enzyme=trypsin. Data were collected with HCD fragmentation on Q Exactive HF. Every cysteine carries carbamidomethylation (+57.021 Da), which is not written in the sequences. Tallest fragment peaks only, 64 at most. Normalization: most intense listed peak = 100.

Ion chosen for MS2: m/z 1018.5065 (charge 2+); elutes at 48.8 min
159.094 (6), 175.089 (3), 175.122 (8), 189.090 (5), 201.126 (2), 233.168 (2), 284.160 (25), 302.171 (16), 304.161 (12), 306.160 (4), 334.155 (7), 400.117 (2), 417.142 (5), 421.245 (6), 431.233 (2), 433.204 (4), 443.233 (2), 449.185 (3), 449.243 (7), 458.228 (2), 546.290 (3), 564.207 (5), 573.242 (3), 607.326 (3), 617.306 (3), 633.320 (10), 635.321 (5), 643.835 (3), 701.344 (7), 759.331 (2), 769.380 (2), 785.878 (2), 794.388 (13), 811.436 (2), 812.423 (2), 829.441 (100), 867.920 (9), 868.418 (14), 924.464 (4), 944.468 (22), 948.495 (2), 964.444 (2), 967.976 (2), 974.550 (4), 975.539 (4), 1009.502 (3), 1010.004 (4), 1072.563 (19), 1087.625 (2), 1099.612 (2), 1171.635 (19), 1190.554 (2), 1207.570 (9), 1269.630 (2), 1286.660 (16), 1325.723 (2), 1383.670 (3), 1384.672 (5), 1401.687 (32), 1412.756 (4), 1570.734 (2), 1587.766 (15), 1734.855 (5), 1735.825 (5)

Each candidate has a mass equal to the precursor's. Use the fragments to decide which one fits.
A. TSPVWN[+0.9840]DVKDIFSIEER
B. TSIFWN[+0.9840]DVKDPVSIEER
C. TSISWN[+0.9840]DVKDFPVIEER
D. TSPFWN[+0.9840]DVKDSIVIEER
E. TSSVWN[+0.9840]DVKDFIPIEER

B, namely TSIFWN[+0.9840]DVKDPVSIEER.

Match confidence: 99%
Labelled peaks: {"829.441": "y7", "1401.687": "y12", "284.160": "b3-H2O", "944.468": "y8", "1072.563": "y9", "1171.635": "y10", "1286.660": "y11", "302.171": "b3", "1587.766": "y13", "868.418": "y14 2+ isotope", "794.388": "y13 2+", "304.161": "y2", "633.320": "y5", "867.920": "y14 2+", "1207.570": "b10", "175.122": "y1", "334.155": "FW internal", "449.243": "b4", "701.344": "y12 2+", "421.245": "a4", "159.094": "imm(W)", "1384.672": "y12-NH3", "564.207": "FWN[+0.9840]D internal", "189.090": "b2", "635.321": "b5", "417.142": "WN[+0.9840]D internal", "433.204": "y3", "306.160": "FW-CO internal", "1010.004": "p-H2O 2+ isotope", "924.464": "y15 2+", "617.306": "b5-H2O", "449.185": "FWN[+0.9840] internal", "1009.502": "p-H2O 2+", "1383.670": "y12-H2O", "546.290": "y4", "607.326": "a5", "643.835": "y11 2+", "812.423": "y7-NH3", "431.233": "b4-H2O", "1570.734": "y13-NH3", "458.228": "N[+0.9840]DVK internal", "785.878": "y13-NH3 2+", "967.976": "y16 2+", "811.436": "y7-H2O", "1269.630": "y11-NH3", "964.444": "b8"}